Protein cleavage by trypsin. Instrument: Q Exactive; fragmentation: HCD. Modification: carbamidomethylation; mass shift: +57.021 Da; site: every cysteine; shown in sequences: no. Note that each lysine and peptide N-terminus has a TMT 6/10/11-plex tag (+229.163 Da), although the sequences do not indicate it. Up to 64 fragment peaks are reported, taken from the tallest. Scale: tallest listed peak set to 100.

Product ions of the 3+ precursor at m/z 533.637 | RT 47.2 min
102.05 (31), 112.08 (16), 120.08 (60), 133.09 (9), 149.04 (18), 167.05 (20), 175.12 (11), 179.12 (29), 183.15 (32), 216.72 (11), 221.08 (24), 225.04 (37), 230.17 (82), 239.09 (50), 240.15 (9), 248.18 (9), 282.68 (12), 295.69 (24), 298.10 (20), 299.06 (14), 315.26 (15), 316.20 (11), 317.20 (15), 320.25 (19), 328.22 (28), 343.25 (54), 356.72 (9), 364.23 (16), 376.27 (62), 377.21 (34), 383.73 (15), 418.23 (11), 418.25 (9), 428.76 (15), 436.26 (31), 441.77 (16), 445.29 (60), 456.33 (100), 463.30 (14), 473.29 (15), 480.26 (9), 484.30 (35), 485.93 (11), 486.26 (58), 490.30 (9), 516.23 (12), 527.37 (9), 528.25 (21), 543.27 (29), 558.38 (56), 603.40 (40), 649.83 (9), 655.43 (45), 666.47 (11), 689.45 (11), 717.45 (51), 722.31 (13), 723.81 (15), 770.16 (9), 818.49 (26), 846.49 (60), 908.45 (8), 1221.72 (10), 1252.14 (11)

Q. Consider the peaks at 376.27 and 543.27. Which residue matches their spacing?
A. The peaks are 167.00 apart, matching serine (S) with phosphorylation with residue mass 167.00.

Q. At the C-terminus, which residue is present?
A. It is lysine (K).

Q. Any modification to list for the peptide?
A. Yes, modified as follows: phosphorylation on S8.

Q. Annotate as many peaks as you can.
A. 376.27 = y_1 +K | 543.27 = y_2 +S(+79.97) | 377.21 = y_4 2+ +PI | 343.25 = b_1 +I | 456.33 = b_2 +I | 603.40 = b_3 +F | 717.45 = b_4 +N | 846.49 = b_5 +E | 445.29 = y_2-H3PO4 | 558.38 = y_3-H3PO4 | 655.43 = y_4-H3PO4 | 328.22 = y_4-H3PO4 2+ | 315.26 = a_1 | 689.45 = a_4 | 818.49 = a_5 | 102.05 = imm. E | 120.08 = imm. F | 230.17 = whole tag

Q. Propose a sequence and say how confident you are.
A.
#1 IIFNEPIS(+79.97)K, 99%

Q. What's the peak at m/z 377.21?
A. Ion: y_4 2+. m/z: 377.21. Corresponds to the last 4 residues (PISK), charge 2+.

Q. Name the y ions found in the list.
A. y1, y2 and y4.

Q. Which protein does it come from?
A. Cyclopropane fatty acid synthase (cfa, Q97KP0), residues 41 to 49.

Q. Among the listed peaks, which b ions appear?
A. b1, b2, b3, b4 and b5.